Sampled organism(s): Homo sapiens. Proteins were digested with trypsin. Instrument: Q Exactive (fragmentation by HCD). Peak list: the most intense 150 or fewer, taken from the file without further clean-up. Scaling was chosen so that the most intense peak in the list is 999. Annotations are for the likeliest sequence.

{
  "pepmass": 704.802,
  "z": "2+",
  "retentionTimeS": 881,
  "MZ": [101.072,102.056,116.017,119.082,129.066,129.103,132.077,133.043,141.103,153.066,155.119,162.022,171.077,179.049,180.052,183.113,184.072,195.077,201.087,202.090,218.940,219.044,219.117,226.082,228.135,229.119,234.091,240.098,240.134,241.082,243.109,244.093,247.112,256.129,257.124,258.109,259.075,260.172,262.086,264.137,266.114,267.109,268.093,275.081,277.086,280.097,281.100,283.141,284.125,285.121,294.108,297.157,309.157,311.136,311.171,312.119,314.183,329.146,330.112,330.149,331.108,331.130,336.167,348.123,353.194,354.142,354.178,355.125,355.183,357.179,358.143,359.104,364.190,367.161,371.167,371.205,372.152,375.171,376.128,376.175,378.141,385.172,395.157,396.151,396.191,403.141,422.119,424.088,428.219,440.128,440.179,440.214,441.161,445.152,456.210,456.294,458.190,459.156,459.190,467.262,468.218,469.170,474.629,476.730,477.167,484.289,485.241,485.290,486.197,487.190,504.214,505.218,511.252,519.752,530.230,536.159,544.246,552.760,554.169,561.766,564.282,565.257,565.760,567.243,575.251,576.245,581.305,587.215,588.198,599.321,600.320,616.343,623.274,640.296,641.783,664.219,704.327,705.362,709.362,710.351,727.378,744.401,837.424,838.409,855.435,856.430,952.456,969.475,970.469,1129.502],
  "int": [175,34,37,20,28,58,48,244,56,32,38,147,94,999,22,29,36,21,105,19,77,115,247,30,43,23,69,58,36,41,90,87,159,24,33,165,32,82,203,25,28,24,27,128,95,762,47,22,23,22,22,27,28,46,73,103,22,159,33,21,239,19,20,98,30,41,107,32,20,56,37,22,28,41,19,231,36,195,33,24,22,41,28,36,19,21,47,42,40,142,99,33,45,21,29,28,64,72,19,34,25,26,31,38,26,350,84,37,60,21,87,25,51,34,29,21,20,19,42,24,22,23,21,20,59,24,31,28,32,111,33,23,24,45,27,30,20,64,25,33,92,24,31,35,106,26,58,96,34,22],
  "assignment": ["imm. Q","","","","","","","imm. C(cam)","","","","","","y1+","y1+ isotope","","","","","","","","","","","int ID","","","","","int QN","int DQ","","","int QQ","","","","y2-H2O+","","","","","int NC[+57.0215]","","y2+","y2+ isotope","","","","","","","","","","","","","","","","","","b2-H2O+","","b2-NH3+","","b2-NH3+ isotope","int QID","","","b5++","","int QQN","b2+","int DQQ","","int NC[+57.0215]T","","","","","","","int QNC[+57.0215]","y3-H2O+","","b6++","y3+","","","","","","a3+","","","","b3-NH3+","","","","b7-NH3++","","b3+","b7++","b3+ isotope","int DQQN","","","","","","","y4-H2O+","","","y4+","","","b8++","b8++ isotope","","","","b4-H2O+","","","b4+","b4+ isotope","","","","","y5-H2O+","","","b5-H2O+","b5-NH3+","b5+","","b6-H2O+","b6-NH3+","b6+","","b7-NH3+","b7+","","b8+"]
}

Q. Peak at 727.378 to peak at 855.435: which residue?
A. Here the gap is 128.057, a match for glutamine (Q) with its residue mass of 128.059.

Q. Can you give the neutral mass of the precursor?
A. Mass (neutral) 1407.589 Da, computed as (m/z − 1.00728) × 2.

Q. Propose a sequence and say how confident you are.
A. K[+114.0429]QIDQQNC[+57.0215]TC[+57.0215], confident

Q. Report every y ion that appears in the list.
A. y1, y2, y3 and y4.